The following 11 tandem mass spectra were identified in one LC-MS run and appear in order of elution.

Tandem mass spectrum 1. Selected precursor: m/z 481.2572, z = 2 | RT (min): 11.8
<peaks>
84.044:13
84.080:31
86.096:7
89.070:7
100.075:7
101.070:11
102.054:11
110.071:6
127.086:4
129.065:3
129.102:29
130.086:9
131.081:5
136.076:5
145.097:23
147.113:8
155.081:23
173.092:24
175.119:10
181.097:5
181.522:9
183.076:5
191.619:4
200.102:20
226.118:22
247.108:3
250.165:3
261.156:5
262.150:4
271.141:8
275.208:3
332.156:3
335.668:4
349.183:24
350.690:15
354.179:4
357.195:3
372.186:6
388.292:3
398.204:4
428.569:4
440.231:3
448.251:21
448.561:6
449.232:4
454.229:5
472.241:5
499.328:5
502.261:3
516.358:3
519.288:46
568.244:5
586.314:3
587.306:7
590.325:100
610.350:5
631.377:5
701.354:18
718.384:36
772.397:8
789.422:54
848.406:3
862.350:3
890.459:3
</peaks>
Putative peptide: ATAQAAVSSR
How sure: 0.99
Theoretical neutral mass: 960.4989 Da | Precursor mass error: +1.0 ppm | Taxon: Toxoplasma gondii | Observed mass: 960.500 Da
Fragment assignments: 590.325 [y6]; 789.422 [y8]; 519.288 [y5]; 718.384 [y7]; 349.183 [y3]; 173.092 [b2]; 155.081 [b2-18]; 145.097 [a2]; 226.118 [b3-18]; 448.251 [y4]; 200.102 [int. AQ]; 701.354 [y7-17]; 350.690 [y7-18(2+)]; 84.044 [Imm-Q-17]; 101.070 [Imm-Q]; 175.119 [y1]; 271.141 [int. AQA]; 772.397 [y8-17]; 372.186 [b4]; 262.150 [y2]; 354.179 [b4-18]; 332.156 [y3-17]; 502.261 [y5-17]

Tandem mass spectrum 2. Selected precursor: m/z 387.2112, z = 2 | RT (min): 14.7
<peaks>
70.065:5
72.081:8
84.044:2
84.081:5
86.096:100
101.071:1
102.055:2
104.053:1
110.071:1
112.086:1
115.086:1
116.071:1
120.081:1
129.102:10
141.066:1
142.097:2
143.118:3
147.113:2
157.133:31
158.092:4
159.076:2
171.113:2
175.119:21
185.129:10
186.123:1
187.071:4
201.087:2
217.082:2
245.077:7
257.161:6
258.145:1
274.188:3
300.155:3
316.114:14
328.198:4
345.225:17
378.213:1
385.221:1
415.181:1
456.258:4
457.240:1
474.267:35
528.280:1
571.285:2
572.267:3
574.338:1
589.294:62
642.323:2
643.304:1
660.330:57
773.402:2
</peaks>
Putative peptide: LADEAVR
How sure: 0.99
Theoretical neutral mass: 772.4079 Da | Precursor mass error: -0.1 ppm | Taxon: Toxoplasma gondii | Observed mass: 772.408 Da
Fragment assignments: 86.096 [Imm-L/I]; 589.294 [y5]; 660.330 [y6]; 474.267 [y4]; 157.133 [a2]; 175.119 [y1]; 345.225 [y3]; 316.114 [int. ADE]; 185.129 [b2]; 72.081 [Imm-V]; 245.077 [int. DE]; 257.161 [y2-17]; 158.092 [y1-17]; 456.258 [y4-18]; 187.071 [int. AD]; 328.198 [y3-17]; 274.188 [y2]; 143.118 [int. AV-28]; 572.267 [y5-17]; 300.155 [b3]; 171.113 [int. AV]; 201.087 [int. EA]; 217.082 [int. DE-28]; 571.285 [y5-18]; 642.323 [y6-18]; 84.044 [Imm-E-18]; 102.055 [Imm-E]; 159.076 [int. AD-28]; 643.304 [y6-17]; 112.086 [Imm-R-17]; 457.240 [y4-17]; 415.181 [int. DEAV]

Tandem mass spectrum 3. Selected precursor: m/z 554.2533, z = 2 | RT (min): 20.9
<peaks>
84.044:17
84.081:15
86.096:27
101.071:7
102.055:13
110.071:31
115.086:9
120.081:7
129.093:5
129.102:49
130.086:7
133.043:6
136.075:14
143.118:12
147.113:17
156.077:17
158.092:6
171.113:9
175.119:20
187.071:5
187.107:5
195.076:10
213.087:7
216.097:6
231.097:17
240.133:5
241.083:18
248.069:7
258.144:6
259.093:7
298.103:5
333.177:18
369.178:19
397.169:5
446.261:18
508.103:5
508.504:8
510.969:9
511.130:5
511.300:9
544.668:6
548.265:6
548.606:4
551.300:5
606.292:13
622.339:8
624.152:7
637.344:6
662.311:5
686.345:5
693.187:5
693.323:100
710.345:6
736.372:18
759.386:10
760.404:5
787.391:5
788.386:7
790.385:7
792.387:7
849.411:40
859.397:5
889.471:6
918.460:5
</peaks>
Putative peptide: EEGVSC[Carbamidomethyl]LGEK
How sure: 0.99
Theoretical neutral mass: 1106.4914 Da | Precursor mass error: +0.6 ppm | Taxon: Toxoplasma gondii | Observed mass: 1106.492 Da
Fragment assignments: 693.323 [y6]; 129.102 [y1-18]; 849.411 [y8]; 86.096 [Imm-L/I]; 241.083 [b2-18]; 333.177 [y3]; 446.261 [y4]; 147.113 [y1]; 84.044 [Imm-E-18]; 231.097 [a2]; 84.081 [Imm-K-17]; 606.292 [y5]; 102.055 [a1]; 143.118 [int. LG-28]; 171.113 [int. LG]; 130.086 [y1-17]; 259.093 [b2]; 792.387 [y7]; 248.069 [int. SC[Carbamidomethyl]]; 258.144 [y2-18]; 133.043 [Imm-C(cam)]; 397.169 [b4-18]; 187.071 [int. EG]; 298.103 [b3-18]; 187.107 [int. VS]

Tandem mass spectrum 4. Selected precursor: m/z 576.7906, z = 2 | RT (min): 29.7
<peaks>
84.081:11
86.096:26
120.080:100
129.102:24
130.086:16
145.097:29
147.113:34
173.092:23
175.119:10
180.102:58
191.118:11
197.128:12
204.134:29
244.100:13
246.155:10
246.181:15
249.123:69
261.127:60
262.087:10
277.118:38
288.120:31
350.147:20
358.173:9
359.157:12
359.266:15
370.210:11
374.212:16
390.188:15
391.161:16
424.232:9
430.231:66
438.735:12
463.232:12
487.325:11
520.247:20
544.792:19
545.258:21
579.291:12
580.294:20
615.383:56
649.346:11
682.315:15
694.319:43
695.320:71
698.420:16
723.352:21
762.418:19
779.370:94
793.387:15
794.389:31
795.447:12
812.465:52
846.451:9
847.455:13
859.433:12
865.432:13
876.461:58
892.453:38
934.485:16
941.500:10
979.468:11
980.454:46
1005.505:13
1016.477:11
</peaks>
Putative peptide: IM[Oxidation]LPHDPEGK
How sure: 0.99
Theoretical neutral mass: 1151.5645 Da | Precursor mass error: +1.9 ppm | Taxon: Toxoplasma gondii | Observed mass: 1151.567 Da
Fragment assignments: 779.370 [y7]; 430.231 [y4]; 261.127 [b2]; 892.453 [y8]; 147.113 [y1]; 204.134 [y2]; 86.096 [Imm-L/I]; 129.102 [y1-18]; 723.352 [b6]; 545.258 [y5]; 520.247 [y9(2+)]; 350.147 [int. PHD]; 544.792 [p-64(2+)]; 130.086 [y1-17]; 374.212 [b3]; 682.315 [y6]; 390.188 [y7(2+)]; 463.232 [int. LPHD]; 197.128 [b2-64]; 84.081 [Imm-K-17]

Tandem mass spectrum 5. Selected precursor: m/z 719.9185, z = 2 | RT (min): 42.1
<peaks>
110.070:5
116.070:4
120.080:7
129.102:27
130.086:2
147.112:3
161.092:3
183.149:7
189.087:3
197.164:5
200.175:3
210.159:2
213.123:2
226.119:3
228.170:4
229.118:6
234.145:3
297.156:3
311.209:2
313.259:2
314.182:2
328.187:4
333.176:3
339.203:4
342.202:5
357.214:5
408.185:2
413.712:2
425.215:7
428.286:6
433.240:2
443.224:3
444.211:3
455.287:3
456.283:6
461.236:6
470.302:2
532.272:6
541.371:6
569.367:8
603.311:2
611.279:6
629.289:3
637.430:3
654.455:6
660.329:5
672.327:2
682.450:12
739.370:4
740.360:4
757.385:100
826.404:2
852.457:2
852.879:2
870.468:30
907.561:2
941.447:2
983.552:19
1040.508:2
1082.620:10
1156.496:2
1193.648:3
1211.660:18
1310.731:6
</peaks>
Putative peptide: KVEVLLPGAAQGEK
How sure: 0.99
Theoretical neutral mass: 1437.8191 Da | Precursor mass error: +2.3 ppm | Observed mass: 1437.822 Da
Fragment assignments: 757.385 [y8]; 870.468 [y9]; 129.102 [y1-18]; 983.552 [y10]; 1211.660 [y12]; 682.450 [b6]; 1082.620 [y11]; 569.367 [b5]; 425.215 [int. PGAAQ]; 541.371 [a5]; 532.272 [y5]; 456.283 [b4]; 1310.731 [y13]; 428.286 [a4]; 229.118 [int. VE]; 654.455 [a6]; 461.236 [y4]; 660.329 [y7]; 342.202 [int. EVL]; 357.214 [b3]; 339.203 [b3-18]; 739.370 [y8-18]; 228.170 [b2]; 328.187 [int. VEV]; 740.360 [y8-17]; 1193.648 [y12-18]; 147.112 [y1]; 297.156 [int. PGAA]; 444.211 [y4-17]; 226.119 [int. PGA]; 333.176 [y3]; 200.175 [a2]; 443.224 [y4-18]; 455.287 [int. EVLL]; 603.311 [y6]; 852.457 [y9-18]; 210.159 [b2-18]; 907.561 [b9]; 130.086 [y1-17]

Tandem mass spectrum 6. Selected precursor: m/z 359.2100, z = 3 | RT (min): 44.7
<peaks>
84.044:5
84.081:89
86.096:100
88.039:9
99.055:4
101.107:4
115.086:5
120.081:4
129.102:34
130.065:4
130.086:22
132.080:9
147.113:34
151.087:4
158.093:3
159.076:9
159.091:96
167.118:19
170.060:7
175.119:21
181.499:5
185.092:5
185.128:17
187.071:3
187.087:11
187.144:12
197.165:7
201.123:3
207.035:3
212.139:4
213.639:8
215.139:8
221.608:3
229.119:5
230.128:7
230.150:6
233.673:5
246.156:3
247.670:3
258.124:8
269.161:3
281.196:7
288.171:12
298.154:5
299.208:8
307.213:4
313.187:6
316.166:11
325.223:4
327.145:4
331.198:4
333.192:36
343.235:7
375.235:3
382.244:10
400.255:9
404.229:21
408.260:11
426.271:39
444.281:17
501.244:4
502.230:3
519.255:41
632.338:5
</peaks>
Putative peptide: KTLTLDAWK
How sure: 0.99
Theoretical neutral mass: 1074.6073 Da | Precursor mass error: +0.8 ppm | Taxon: Toxoplasma gondii | Observed mass: 1074.608 Da
Fragment assignments: 86.096 [Imm-L/I]; 159.091 [Imm-W]; 84.081 [Imm-K-17]; 519.255 [y4]; 426.271 [b4-18]; 333.192 [y2]; 147.113 [y1]; 129.102 [y1-18]; 130.086 [y1-17]; 404.229 [y3]; 444.281 [b4]; 187.144 [int. TL-28]; 316.166 [y2-17]; 88.039 [Imm-D]; 159.076 [int. DA-28]; 215.139 [int. TL]; 258.124 [int. AW]; 213.639 [b4-18(2+)]; 343.235 [b3]; 230.128 [int. AW-28]; 230.150 [b2]; 632.338 [y5]; 229.119 [int. LD]; 501.244 [y4-18]; 212.139 [b2-18]; 325.223 [b3-18]; 101.107 [a1]; 502.230 [y4-17]; 201.123 [int. LD-28]; 187.071 [int. DA]

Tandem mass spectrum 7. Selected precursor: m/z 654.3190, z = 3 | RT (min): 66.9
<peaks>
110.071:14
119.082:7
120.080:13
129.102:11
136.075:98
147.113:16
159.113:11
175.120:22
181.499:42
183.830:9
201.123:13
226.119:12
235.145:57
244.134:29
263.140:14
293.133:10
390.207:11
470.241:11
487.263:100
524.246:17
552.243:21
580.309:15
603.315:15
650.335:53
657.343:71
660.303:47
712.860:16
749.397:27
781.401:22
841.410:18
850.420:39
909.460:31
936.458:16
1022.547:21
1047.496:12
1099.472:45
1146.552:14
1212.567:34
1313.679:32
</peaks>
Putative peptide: DLEGHPEYSALVYPGASR
How sure: 0.90
Theoretical neutral mass: 1959.9327 Da | Precursor mass error: +1.3 ppm | Taxon: Toxoplasma gondii | Observed mass: 1959.935 Da
Fragment assignments: 487.263 [y5]; 136.075 [Imm-Y]; 235.145 [int. VY-28]; 650.335 [y6]; 1099.472 [b10]; 1212.567 [b11]; 244.134 [y5(2+)]; 749.397 [y7]; 175.120 [y1]; 552.243 [b5]; 524.246 [a5]; 110.071 [Imm-H]; 263.140 [int. VY]; 201.123 [a2]; 226.119 [int. PGA]; 390.207 [y4]; 470.241 [y5-17]

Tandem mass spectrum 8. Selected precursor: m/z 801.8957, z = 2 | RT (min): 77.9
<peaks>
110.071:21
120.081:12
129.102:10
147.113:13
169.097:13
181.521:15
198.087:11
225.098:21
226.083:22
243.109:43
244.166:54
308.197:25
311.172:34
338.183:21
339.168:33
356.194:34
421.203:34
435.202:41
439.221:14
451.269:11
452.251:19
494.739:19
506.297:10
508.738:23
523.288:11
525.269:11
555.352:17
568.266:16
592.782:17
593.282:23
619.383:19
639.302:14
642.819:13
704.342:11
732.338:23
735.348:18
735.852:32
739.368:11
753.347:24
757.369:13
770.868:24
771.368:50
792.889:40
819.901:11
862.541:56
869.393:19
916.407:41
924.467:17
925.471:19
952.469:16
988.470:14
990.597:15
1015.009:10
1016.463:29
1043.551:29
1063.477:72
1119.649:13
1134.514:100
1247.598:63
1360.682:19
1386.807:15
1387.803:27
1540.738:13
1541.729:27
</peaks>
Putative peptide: QNILAFYNAEYEK
How sure: 0.99
Theoretical neutral mass: 1601.7726 Da | Precursor mass error: +2.7 ppm | Taxon: Toxoplasma gondii | Observed mass: 1601.777 Da
Fragment assignments: 1134.514 [y9]; 1063.477 [y8]; 1247.598 [y10]; 243.109 [b2]; 916.407 [y7]; 792.889 [p-18(2+)]; 356.194 [b3]; 339.168 [b3-17]; 753.347 [y6]; 226.083 [b2-17]; 225.098 [b2-18]; 338.183 [b3-18]; 452.251 [b4-17]; 1360.682 [y11]; 568.266 [y4]; 639.302 [y5]; 439.221 [y3]; 147.113 [y1]; 120.081 [Imm-F]; 523.288 [b5-17]; 451.269 [b4-18]; 129.102 [y1-18]
Probably co-isolated: REAEM[Oxidation]VHFPAVEGAPPLPTIPK, 3+, precursor 801.42. Ions: 244.166 [y2]; 555.352 [y5]; 732.338 [b6]; 862.541 [y8]; 869.393 [b7]; 990.597 [y10]; 1016.463 [b8]; 1119.649 [y11]; 1386.807 [y14]

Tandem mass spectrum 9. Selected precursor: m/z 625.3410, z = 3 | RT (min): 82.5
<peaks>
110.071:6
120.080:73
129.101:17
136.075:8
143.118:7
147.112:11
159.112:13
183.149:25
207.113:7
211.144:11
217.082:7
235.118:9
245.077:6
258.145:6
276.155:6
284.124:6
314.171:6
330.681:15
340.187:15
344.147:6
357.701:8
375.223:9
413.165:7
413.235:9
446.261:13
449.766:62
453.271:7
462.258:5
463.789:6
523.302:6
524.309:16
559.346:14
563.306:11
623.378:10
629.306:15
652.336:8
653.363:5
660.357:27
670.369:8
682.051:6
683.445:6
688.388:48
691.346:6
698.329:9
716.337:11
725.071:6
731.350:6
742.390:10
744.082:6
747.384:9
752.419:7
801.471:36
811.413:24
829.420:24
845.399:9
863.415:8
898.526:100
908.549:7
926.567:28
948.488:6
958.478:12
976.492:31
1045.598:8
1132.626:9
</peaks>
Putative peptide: KHSEFISFPIELAVEK
How sure: 0.99
Theoretical neutral mass: 1872.9985 Da | Precursor mass error: +1.4 ppm | Taxon: Toxoplasma gondii | Observed mass: 1873.001 Da
Fragment assignments: 898.526 [y8]; 120.080 [Imm-F]; 449.766 [y8(2+)]; 688.388 [y6]; 801.471 [y7]; 976.492 [b8]; 183.149 [int. PI-28]; 811.413 [b7-18]; 829.420 [b7]; 129.101 [y1-18]; 524.309 [int. PIELA]; 629.306 [b5]; 340.187 [int. PIE]; 559.346 [y5]; 446.261 [y4]; 958.478 [b8-18]; 147.112 [y1]; 211.144 [int. PI]; 623.378 [int. PIELAV]; 742.390 [b6]; 1132.626 [y10]; 375.223 [y3]; 1045.598 [y9]; 453.271 [int. PIEL]; 217.082 [int. SE]; 523.302 [y9(2+)]; 110.071 [Imm-H]; 276.155 [y2]; 314.171 [int. ELA]; 258.145 [y2-18]; 948.488 [a8]

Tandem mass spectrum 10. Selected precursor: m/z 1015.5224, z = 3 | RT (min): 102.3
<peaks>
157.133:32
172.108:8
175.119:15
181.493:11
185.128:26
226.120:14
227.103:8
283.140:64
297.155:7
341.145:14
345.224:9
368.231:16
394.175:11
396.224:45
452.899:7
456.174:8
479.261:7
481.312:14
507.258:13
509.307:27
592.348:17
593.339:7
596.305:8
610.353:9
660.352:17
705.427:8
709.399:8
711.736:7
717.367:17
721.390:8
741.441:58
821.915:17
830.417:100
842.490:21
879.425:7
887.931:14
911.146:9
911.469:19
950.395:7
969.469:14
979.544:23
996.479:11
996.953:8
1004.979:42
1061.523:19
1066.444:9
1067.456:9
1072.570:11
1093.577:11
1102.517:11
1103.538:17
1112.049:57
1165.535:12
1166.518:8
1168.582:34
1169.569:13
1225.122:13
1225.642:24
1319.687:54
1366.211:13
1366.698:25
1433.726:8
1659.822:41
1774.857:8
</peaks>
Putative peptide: ALEPGQLITIAYDPENPENHTPWIAVR
How sure: 0.99
Theoretical neutral mass: 3043.5403 Da | Precursor mass error: +1.7 ppm | Taxon: Toxoplasma gondii | Observed mass: 3043.545 Da
Fragment assignments: 830.417 [y14(2+)]; 283.140 [int. PGQ]; 741.441 [y6]; 1112.049 [y19(2+)]; 1319.687 [y11]; 396.224 [int. PGQL]; 1004.979 [y17(2+)]; 1659.822 [y14]; 1168.582 [y20(2+)]; 157.133 [a2]; 509.307 [int. PGQLI]; 185.128 [b2]; 979.544 [y8]; 842.490 [y7]; 1061.523 [y18(2+)]; 660.352 [y11(2+)]; 717.367 [y12(2+)]; 821.915 [y14-17(2+)]; 1103.538 [y19-17(2+)]; 175.119 [y1]; 341.145 [int. PEN]; 969.469 [y16(2+)]; 887.931 [y15(2+)]; 1366.211 [y24(2+)]; 1225.122 [y21(2+)]; 996.479 [y17-17(2+)]; 1093.577 [y9]; 610.353 [int. PGQLIT]; 345.224 [y3]; 596.305 [b6]; 456.174 [int. DPEN]; 227.103 [int. EP]; 1433.726 [y12]; 1774.857 [y15]; 879.425 [y15-17(2+)]

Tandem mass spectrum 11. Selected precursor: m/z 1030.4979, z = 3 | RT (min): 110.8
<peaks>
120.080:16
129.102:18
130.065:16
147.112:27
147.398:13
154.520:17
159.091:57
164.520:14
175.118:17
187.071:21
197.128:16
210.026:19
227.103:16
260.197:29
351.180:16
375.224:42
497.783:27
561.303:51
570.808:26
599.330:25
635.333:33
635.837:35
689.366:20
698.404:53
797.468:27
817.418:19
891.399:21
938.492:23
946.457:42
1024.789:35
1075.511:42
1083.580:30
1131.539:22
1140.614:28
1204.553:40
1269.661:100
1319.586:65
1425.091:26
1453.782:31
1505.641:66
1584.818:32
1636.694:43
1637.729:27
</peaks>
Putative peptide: KGNLWVVNTAGEIAMWDEEEQQWDLK
How sure: 0.99
Theoretical neutral mass: 3088.4600 Da | Precursor mass error: +3.8 ppm | Taxon: Toxoplasma gondii | Observed mass: 3088.472 Da
Fragment assignments: 1269.661 [b12]; 1505.641 [y11]; 1319.586 [y10]; 159.091 [Imm-W]; 698.404 [b6]; 561.303 [y4]; 1636.694 [y12]; 946.457 [y7]; 375.224 [y3]; 1075.511 [y8]; 1204.553 [y9]; 635.837 [b12(2+) isotope]; 635.333 [b12(2+)]; 1584.818 [b15]; 1453.782 [b14]; 1083.580 [b10]; 260.197 [y2]; 1140.614 [b11]; 797.468 [b7]; 147.112 [y1]; 497.783 [b9-18(2+)]; 570.808 [b11(2+)]; 599.330 [b5]; 187.071 [int. GE]; 689.366 [y5]; 817.418 [y6]; 129.102 [y1-18]

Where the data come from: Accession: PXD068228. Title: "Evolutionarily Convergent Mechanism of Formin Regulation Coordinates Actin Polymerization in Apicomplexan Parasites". The material is from Toxoplasma gondii ME49. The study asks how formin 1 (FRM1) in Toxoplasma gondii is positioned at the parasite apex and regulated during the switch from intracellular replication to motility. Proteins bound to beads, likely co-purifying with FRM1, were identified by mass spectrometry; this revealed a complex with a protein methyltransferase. Sample details: strain: ME49; extract: in-gel tryptic digest. Proteins were proteolysed with trypsin. Source instrument: Orbitrap Eclipse.